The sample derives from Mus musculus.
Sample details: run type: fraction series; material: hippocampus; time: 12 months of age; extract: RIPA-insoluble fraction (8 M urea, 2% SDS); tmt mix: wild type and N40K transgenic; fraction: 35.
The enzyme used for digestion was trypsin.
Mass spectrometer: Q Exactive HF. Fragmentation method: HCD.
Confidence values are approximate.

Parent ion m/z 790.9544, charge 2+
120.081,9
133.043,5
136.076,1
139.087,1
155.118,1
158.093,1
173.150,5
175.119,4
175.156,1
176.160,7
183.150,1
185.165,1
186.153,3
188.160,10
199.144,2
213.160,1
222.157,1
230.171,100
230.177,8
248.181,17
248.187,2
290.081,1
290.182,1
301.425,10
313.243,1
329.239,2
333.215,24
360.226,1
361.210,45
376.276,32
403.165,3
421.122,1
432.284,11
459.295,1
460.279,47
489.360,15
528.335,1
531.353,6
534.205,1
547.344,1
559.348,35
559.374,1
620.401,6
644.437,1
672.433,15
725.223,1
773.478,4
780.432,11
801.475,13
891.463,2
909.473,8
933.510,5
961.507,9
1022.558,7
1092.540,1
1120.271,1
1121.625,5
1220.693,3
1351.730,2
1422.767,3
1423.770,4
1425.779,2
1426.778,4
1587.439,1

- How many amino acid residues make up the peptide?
  It has 9 residues.

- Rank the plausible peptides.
  [TMT6plex]-MVVLEC[Carbamidomethyl]MLK[TMT6plex]
How sure: 99%
Not ruled out: none in contention

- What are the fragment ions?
  Imm-C(cam): 133.043
int VL-CO: 185.165
int VV: 199.144
int VL: 213.160
cleaved tag: 230.171
int EC[Carbamidomethyl]: 290.081
a1: 333.215
b1: 361.210
y1: 376.276
int LEC[Carbamidomethyl]: 403.165
int EC[Carbamidomethyl]M: 421.122
a2: 432.284
b2: 460.279
y2: 489.360
a3: 531.353
int LEC[Carbamidomethyl]M: 534.205
b3: 559.348
y3: 620.401
a4: 644.437
b4: 672.433
a5: 773.478
y4: 780.432
b5: 801.475
y5-H2O: 891.463
y5: 909.473
a6: 933.510
b6: 961.507
y6: 1022.558
b7: 1092.540
y7: 1121.625
y8: 1220.693